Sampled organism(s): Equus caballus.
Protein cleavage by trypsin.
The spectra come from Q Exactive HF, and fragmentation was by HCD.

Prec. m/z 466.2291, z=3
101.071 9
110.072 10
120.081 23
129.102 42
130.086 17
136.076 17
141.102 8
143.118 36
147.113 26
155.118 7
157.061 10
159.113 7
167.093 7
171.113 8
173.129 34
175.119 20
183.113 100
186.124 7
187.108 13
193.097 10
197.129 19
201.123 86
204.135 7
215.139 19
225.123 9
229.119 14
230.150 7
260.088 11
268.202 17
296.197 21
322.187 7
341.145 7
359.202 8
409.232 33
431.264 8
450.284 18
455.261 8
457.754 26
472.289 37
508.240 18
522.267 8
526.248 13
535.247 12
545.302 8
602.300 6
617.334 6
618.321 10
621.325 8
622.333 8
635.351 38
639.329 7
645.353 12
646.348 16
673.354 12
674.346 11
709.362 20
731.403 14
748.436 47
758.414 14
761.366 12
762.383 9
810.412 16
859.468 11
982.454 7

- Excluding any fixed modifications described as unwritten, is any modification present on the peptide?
  Yes, report carbamidomethylation on D5.

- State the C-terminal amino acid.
  That is lysine (K).

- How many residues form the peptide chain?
  The peptide is 12 residues long.

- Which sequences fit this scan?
  DIVSD(cam)TSGDFRK - 90%

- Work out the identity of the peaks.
  120.081 is imm. F | 129.102 is y1-18 | 130.086 is y1-17 | 147.113 is y1 | 201.123 is a2 | 229.119 is b2 | 260.088 is internal-SGD | 450.284 is y3 | 526.248 is y9-18(2+) | 535.247 is y9(2+) | 622.333 is y5 | 709.362 is y6 | 810.412 is y7 | 982.454 is y8

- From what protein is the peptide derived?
  Annexin (ANXA2, A0A9L0RJG1), residues 214 to 225 (not unique: other genes encoding it, 1).